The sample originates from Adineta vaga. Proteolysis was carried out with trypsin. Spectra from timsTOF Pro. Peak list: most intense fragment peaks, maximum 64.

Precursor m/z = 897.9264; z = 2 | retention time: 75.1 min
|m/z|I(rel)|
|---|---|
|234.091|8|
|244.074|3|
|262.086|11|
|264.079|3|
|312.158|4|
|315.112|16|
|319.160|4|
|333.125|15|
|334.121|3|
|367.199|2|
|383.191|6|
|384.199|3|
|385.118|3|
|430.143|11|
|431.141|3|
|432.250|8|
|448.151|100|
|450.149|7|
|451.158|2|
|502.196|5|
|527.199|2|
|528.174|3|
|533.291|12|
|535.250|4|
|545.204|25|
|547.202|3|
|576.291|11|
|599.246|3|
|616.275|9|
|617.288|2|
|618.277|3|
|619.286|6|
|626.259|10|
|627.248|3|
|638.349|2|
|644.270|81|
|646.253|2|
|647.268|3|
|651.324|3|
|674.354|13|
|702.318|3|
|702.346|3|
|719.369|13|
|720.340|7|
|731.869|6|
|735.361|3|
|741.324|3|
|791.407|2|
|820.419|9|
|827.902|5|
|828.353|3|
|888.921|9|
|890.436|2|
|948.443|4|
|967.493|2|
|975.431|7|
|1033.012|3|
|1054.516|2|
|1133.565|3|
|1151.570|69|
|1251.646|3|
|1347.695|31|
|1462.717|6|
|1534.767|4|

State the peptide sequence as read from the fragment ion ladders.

The neutral mass calculated from the precursor m/z 897.9264 and charge 2+ is 1793.838 Da.

y fragments, read from the C-terminus, starting with one water and one proton (19.018):
y? 319.160: +300.142 = perhaps H + Y, or N + W (order unknown)
y? 432.250: +113.090 = L/I
y? 533.291: +101.041 = T
y? 719.369: +186.078 = W
y? 820.419: +101.050 = T
y? 967.493: +147.074 = F
y? 1054.516: +87.023 = S
y? 1151.570: +97.054 = P
y? 1347.695: +196.125 = perhaps P + V (order unknown)
y? 1462.717: +115.022 = D
Taking the last y ion from MH+ leaves 332.13 = an unread stretch

b series, N-terminal residue first, counted from a proton (1.007):
b2 262.086: +261.079 = perhaps C(+57.02) + T, or M(+15.99) + N (order unknown)
b3 333.125: +71.039 = A
b4 448.151: +115.026 = D
b5 545.204: +97.053 = P
b6 644.270: +99.066 = V
b7 741.324: +97.054 = P
b8 828.353: +87.029 = S
b9 975.431: +147.078 = F

From these steps alone: (261.079 Da)ADPVPSFTWTL(300.142 Da). Mass does not tell L from I, so L stands for either.

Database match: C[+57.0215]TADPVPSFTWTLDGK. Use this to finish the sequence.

C[+57.0215]T weighs 261.078, for the gap of 261.079.
DGK weighs 300.143, for the gap of 300.142.
Peptide mass: 1793.829 Da (calculated).

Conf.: confident, 99%
Annotated peaks:
a2 234.091
b2-H2O 244.074
b2 262.086
internal DPV 312.158
b3-H2O 315.112
y3 319.160
b3 333.125
internal ADPV 383.191
b4-H2O 430.143
y4 432.250
b4 448.151
b5-H2O 527.199
y5 533.291
b5 545.204
y10++ 576.291
a6 616.275
internal PSFTW 619.286
b6-H2O 626.259
b6 644.270
y12++ 674.354
y6-NH3 702.346
y6 719.369
internal PSFTWT 720.340
y13++ 731.869
b7 741.324
y7 820.419
b8 828.353
prec-H2O++ 888.921
y8 967.493
b9 975.431
y9 1054.516
y10-H2O 1133.565
y10 1151.570
y12 1347.695
y13 1462.717